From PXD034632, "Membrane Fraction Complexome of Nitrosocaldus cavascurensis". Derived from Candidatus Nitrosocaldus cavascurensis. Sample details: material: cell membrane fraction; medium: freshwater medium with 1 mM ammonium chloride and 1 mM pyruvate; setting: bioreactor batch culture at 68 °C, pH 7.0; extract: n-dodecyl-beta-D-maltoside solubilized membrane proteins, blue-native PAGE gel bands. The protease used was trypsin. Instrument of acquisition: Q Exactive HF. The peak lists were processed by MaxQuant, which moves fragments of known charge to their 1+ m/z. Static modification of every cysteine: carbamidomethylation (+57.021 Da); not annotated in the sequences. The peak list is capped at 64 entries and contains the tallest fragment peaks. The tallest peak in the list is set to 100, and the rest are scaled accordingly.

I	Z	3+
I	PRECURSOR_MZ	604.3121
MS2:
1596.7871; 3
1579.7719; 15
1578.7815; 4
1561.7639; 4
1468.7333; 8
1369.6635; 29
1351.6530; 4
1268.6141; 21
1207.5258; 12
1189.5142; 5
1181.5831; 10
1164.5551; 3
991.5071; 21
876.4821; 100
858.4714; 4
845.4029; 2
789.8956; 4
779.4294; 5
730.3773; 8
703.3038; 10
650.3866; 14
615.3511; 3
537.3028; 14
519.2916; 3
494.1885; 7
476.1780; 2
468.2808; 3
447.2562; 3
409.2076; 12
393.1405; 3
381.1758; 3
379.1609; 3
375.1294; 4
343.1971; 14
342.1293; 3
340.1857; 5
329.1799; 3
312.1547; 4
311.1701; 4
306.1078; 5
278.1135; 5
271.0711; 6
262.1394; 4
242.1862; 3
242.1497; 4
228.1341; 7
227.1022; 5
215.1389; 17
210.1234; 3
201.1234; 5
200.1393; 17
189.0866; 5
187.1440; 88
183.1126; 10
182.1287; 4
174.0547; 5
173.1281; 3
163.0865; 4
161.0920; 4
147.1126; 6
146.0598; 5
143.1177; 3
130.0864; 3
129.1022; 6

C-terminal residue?
That is lysine (K).

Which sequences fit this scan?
{"TLQVTSW[Trp->Kynurenin]DPEIKFDK": 0.90}

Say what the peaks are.
- 876.4821: y7
- 187.1440: a2
- 1369.6635: y11
- 991.5071: y8
- 1268.6141: y10
- 200.1393: int. QV-28
- 215.1389: b2
- 1579.7719: y13-17
- 343.1971: b3
- 650.3866: y5
- 537.3028: y4
- 409.2076: y3
- 183.1126: int. VT-18
- 1181.5831: y9
- 730.3773: int. PEIKFD
- 1468.7333: y12
- 228.1341: int. QV
- 494.1885: int. TSW[Trp->Kynurenin]D
- 129.1022: y1-18
- 147.1126: y1
- 189.0866: int. TS
- 227.1022: int. PE
- 340.1857: int. PEI
- 278.1135: int. SW[Trp->Kynurenin]
- 779.4294: y6
- 306.1078: int. W[Trp->Kynurenin]D
- 201.1234: int. VT
- 242.1497: int. LQ
- 262.1394: y2
- 375.1294: int. SW[Trp->Kynurenin]D-18
- 161.0920: int. TS-28
- 789.8956: y13-18^2
- 1351.6530: y11-18
- 1578.7815: y13-18
- 858.4714: y7-18
- 311.1701: int. QVT-18
- 173.1281: int. VT-28
- 1596.7871: y13
- 393.1405: int. SW[Trp->Kynurenin]D
- 615.3511: int. PEIKF
- 379.1609: int. TSW[Trp->Kynurenin]
- 468.2808: int. PEIK
- 329.1799: int. QVT
- 1164.5551: y9-17
- 130.0864: y1-17
- 519.2916: y4-18
- 242.1862: int. IK
- 342.1293: int. DPE

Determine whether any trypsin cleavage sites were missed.
The peptide has 1, after K12.

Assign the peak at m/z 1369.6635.
The ion y11 accounts for m/z 1369.6635: the last 11 residues (TSWDPEIKFDK), charge 1+.

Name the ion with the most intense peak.
The peak at m/z 876.4821 is the ion y7, which here means the last 7 residues (PEIKFDK), charge 1+.

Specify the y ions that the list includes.
y1, y2, y3, y4, y5, y6, y7, y8, y9, y10, y11, y12 and y13.